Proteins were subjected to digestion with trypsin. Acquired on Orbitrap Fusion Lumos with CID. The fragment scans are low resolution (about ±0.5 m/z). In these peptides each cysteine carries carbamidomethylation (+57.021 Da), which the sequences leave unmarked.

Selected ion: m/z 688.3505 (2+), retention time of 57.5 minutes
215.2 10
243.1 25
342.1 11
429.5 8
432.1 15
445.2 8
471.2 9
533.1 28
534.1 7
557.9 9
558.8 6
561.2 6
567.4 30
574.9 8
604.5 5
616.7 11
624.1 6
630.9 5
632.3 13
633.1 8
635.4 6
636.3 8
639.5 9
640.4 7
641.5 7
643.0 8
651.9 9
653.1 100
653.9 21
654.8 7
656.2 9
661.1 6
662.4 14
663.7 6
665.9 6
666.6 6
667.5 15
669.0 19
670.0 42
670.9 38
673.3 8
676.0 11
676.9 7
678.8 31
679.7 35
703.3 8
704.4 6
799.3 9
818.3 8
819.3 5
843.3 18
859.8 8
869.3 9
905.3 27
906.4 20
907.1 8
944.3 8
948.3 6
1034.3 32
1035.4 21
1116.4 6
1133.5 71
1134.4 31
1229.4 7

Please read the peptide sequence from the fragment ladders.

The precursor has m/z 688.3505 and charge 2+, which gives a neutral mass of 1374.686 Da.

y ladder, starting at 19.018 for water plus a proton, read from the C-terminus:
y 432.1: +413.1 = a stretch of undetermined residues
y 533.1: +101.0 = T
y 632.3: +99.2 = V
y 703.3: +71.0 = A
y 818.3: +115.0 = D
y 905.3: +87.0 = S
y 1034.3: +129.0 = E
y 1133.5: +99.2 = V
What remains between the final y ion and the whole peptide (MH+)? 242.2 = maybe E + L/I, or K/Q + N; order not shown

With a proton (1.007) as the starting point, the b ladder from the N-terminus reads:
b 342.1: +341.1 = a stretch of undetermined residues
b 471.2: +129.1 = E
b 673.3: +202.1 = maybe A + M, or D + S, or T + T; order not shown
b 843.3: +170.0 = maybe A + V, or G + L/I; order not shown
b 944.3: +101.0 = T
b 1229.4: +285.1 = maybe E + R, or V + W; order not shown
Taking water and the last b ion from MH+ leaves 128.3 = K/Q

Together the steps give [gap 242.2]VESDAVT[gap 285.1](K/Q), with each open stretch written as its mass.

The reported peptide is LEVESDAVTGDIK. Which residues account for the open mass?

- LE: calculated 242.127, observed 242.2
- GDI: calculated 285.132, observed 285.1
Whole peptide: calculated 1374.688 Da, measured 1374.686.

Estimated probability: 0.99
Peak identities:
ion	m/z
y(11)	1133.5
precursor-H2O²⁺	679.7
y(10)	1034.3
y(11) M+1	1134.4
y(11)²⁺	567.4
y(5)	533.1
y(9)	905.3
b(2) or y(2)-NH3	243.1
y(10) M+1	1035.4
y(9) M+1	906.4
b(8)	843.3
y(4)	432.1
y(6)	632.3
b(3)	342.1
a(2)	215.2
b(4)	471.2
y(8)	818.3
y(7)	703.3
b(6)	673.3
b(9)	944.3
y(5) M+1	534.1
b(12)	1229.4
y(8) M+1	819.3